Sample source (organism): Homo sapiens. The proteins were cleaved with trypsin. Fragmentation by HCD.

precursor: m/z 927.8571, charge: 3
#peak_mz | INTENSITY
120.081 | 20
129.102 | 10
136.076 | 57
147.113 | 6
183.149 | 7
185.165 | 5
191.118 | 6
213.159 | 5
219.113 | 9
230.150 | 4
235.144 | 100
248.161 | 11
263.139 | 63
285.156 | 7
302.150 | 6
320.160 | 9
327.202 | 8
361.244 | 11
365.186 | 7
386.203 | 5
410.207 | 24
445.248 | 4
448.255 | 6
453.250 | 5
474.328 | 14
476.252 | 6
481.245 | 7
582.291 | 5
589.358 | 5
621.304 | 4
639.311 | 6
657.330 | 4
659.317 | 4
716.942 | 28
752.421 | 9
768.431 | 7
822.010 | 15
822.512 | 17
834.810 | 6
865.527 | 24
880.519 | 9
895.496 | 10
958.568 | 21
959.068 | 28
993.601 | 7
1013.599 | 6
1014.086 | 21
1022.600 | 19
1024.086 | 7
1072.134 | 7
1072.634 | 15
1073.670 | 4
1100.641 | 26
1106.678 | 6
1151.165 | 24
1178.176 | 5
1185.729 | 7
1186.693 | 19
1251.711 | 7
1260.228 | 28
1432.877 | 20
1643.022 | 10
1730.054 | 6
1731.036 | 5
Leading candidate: YVFATGVQWSPIPTKIIKYDILTK (confidence 0.99)
Modified residues: none
Chemical formula: C135H209N29O34
Calculated mass: 2780.5517 Da
Share of listed intensity explained: 89%
Backbone bonds with an ion: 19 of 23
Source protein: Beta,beta-carotene 15,15'-dioxygenase (BCO1, Q9HAY6)
Position in protein: 420-443
Taxon: Homo sapiens
Residues whose order the peaks leave open: Y1-V2, P11-I12, P13-K15
Assignments:
- 120.081: Imm-F
- 129.102: y1-H2O
- 136.076: Imm-Y
- 147.113: y1
- 191.118: internal-FA-CO
- 219.113: internal-FA
- 230.150: y2-H2O
- 235.144: a2
- 248.161: y2
- 263.139: b2
- 285.156: internal-GVQ
- 302.150: internal-FAT-H2O
- 320.160: internal-FAT
- 327.202: internal-PTK
- 361.244: y3
- 386.203: internal-TGVQ
- 410.207: b3
- 453.250: a4
- 474.328: y4
- 481.245: b4
- 582.291: b5
- 589.358: y5
- 621.304: b6-H2O
- 639.311: b6
- 716.942: y12^2
- 752.421: y6
- 822.010: y14^2
- 822.512: y14^2+i
- 865.527: y15^2
- 880.519: y7
- 958.568: y16^2
- 959.068: y16^2+i
- 993.601: y8
- 1013.599: y17-H2O^2
- 1014.086: y17-NH3^2
- 1022.600: y17^2
- 1072.134: y18^2
- 1072.634: y18^2+i
- 1100.641: y19^2
- 1106.678: y9
- 1151.165: y20^2
- 1178.176: y21-NH3^2
- 1186.693: y21^2
- 1251.711: y22-NH3^2
- 1260.228: y22^2
- 1432.877: y12
- 1643.022: y14
- 1730.054: y15